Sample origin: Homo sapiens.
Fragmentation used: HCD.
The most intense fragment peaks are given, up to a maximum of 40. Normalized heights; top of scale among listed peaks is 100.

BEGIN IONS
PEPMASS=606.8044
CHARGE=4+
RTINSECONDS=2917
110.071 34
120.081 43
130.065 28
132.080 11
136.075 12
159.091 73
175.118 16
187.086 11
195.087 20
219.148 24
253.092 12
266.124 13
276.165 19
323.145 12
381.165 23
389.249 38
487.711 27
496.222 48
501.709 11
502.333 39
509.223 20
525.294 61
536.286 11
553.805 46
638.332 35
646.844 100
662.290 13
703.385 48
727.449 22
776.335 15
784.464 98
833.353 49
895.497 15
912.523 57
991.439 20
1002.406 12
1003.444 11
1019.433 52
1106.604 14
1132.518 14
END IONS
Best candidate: FVDHYNGWIWGHQGPQLLTR, 0.99
Modifications: none | Elemental formula: C114H158N32O28 | Calculated mass: 2423.1923 Da | Backbone bonds with an ion: 14 of 19 | Protein: Lactosylceramide 4-alpha-galactosyltransferase (A4GALT, Q9NPC4) | Location: 237-256 | Order not shown by the fragments: F1-Y5, P15-Q16
Interpreted peaks:
  110.071 Imm-H
  120.081 Imm-F
  136.075 Imm-Y
  159.091 Imm-W
  175.118 y_1
  195.087 int GH
  219.148 a_2
  253.092 int DH
  266.124 int HQ
  276.165 y_2
  323.145 int GHQ
  381.165 int WGH
  389.249 y_3
  501.709 b_8-NH3^2
  502.333 y_4
  509.223 int WGHQ
  525.294 y_9^2
  553.805 y_10^2
  638.332 y_11-NH3^2
  646.844 y_11^2
  662.290 b_5
  703.385 y_12^2
  727.449 y_6
  776.335 b_6
  784.464 y_7
  833.353 b_7
  895.497 y_8-NH3
  912.523 y_8
  991.439 a_8
  1002.406 b_8-NH3
  1019.433 b_8
  1106.604 y_10
  1132.518 b_9